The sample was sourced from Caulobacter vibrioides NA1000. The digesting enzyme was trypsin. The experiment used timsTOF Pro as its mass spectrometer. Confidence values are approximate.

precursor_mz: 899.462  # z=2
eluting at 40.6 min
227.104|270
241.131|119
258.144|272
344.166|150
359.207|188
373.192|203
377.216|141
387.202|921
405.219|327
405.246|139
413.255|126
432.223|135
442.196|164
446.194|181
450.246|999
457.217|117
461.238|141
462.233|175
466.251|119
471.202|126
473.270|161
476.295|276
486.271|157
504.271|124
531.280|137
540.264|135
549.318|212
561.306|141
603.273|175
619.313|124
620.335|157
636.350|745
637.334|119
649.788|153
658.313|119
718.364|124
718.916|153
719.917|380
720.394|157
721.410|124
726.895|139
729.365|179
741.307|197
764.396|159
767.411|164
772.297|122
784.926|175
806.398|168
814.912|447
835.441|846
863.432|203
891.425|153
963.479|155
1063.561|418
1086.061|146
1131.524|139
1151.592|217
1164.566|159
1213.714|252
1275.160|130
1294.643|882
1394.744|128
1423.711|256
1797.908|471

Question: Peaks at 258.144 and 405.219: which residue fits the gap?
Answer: The gap comes to 147.075. The residue that fits is phenylalanine (F), residue mass 147.068.

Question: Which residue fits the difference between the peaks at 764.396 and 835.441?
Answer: They sit 71.045 apart, and that matches alanine (A) (residue mass 71.037).

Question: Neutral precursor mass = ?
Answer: Neutral mass = 2 × (m/z − 1.00728) = 1796.909 Da.

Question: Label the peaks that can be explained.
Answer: 450.246 [y3 +FQR] | 549.318 [y4 +V] | 636.350 [y5 +S] | 764.396 [y6 +Q] | 835.441 [y7 +A] | 1063.561 [y9 +DI] | 619.313 [y11++ +SS] | 1294.643 [y12 +G] | 258.144 [b3 +AVS] | 405.219 [b4 +F] | 561.306 [b6 +VG] | 963.479 [b10] | 466.251 [y8-NH3++] | 387.202 [b4-H2O] | 486.271 [b5-H2O] | 377.216 [a4] | 1797.908 [precursor] | 462.233 [int QSVF]

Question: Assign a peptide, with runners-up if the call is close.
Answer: AVSFVGSSDIAQSVFQR (99%)

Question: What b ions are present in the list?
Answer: b3, b4, b6 and b10.